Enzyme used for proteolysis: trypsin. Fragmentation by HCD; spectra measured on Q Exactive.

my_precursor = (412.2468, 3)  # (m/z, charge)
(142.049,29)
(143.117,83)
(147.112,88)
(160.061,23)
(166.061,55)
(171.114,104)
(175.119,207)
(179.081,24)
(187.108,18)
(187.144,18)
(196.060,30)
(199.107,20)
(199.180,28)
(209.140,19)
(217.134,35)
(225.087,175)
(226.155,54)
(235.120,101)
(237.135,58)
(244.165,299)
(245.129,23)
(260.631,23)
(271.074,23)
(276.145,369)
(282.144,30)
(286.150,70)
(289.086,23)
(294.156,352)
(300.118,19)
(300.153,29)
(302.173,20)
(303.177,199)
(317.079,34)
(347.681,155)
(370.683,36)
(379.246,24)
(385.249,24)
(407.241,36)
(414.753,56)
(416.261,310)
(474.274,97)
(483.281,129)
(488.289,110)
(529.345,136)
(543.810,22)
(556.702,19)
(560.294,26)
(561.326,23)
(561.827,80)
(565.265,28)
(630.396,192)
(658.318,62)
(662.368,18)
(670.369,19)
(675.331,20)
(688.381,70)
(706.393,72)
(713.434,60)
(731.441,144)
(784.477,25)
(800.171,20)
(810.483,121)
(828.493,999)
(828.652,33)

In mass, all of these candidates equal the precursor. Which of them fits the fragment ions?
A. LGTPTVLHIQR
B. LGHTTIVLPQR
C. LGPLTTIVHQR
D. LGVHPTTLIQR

(D)
Matched fragment ions of the b and y series: 5 for A, 4 for B, 4 for C and 13 for D.

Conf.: secure
Identified fragments:
  143.12 a2
  171.11 b2
  175.12 y1
  199.11 int. PT
  209.14 int. VH-CO
  235.12 int. HP
  237.14 int. VH
  282.14 int. PTT-H2O
  286.15 y2-NH3
  294.16 int. GVH
  300.15 int. PTT
  303.18 y2
  379.25 a4
  407.24 b4
  414.75 y7 2+
  416.26 y3
  474.27 y8-H2O 2+
  483.28 y8 2+
  529.35 y4
  561.33 y10 2+
  630.40 y5
  688.38 b7-H2O
  706.39 b7
  713.43 y6-H2O
  731.44 y6
  810.48 y7-H2O
  828.49 y7